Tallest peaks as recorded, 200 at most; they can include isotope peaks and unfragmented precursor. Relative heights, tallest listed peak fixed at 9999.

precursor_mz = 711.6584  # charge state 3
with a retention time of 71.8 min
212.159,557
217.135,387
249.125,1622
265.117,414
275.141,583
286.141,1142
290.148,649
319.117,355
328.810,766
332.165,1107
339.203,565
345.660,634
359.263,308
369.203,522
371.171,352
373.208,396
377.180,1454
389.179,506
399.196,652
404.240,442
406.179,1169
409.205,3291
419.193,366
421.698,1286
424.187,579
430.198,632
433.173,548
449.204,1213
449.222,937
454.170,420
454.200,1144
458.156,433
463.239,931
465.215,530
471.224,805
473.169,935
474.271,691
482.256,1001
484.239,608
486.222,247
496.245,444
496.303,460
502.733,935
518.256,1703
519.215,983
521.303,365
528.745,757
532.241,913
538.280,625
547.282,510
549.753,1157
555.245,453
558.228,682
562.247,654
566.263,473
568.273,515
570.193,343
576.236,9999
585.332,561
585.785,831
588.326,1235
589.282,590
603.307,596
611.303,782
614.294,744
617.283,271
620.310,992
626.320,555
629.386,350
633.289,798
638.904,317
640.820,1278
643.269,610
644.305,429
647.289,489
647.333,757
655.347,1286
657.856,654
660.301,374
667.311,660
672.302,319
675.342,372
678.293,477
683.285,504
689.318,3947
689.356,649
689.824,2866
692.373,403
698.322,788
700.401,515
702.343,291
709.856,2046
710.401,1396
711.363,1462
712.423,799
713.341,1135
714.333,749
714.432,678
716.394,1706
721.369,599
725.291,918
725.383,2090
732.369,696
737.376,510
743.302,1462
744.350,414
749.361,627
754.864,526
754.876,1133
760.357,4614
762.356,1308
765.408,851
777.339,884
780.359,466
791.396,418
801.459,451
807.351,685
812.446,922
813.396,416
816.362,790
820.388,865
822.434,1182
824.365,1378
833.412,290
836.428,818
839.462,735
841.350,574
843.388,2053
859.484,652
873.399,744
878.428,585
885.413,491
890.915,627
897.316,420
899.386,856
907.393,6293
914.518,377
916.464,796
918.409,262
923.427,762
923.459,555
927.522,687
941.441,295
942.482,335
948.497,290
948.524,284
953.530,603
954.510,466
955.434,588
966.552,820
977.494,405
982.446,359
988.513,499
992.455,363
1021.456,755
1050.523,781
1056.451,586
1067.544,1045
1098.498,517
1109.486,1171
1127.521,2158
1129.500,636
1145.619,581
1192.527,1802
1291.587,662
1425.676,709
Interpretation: EFFATM(+15.99)VVDAVM(+15.99)AIGNDDR
Certainty: 99%
Modifications: oxidation on M6 and oxidation on M12 | Calculated monoisotopic mass: 2131.9554 Da | Precursor error: -1.0 ppm | Share of listed intensity explained: 29% | Backbone bonds with an ion: 10 of 18 | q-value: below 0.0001 | Organism: Arabidopsis thaliana | Precursor neutral mass: 2131.953 Da | Order taken from the database: E1-F3, A4-M6, D9-V11, N16-D17, D18-R19
Peak assignments: 249.125 a2; 286.141 int(VDA); 290.148 y2; 332.165 int(M(+15.99)AI); 406.179 b3-H2O; 419.193 int(ATM(+15.99)V); 424.187 b3; 433.173 int(DAVM(+15.99)); 454.200 y8(2+); 519.215 y4; 558.228 y5-H2O; 576.236 y5; 672.302 y6-NH3; 689.318 y6; 725.291 b6-H2O; 743.302 b6; 760.357 y7; 824.365 b7-H2O; 907.393 y8; 923.427 b8-H2O; 941.441 b8; 1109.486 b10-H2O; 1192.527 y11; 1291.587 y12

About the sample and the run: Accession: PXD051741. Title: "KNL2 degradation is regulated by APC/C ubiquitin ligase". The sample originates from Arabidopsis thaliana. Digest: trypsin. Measurements were performed with maXis as the instrument.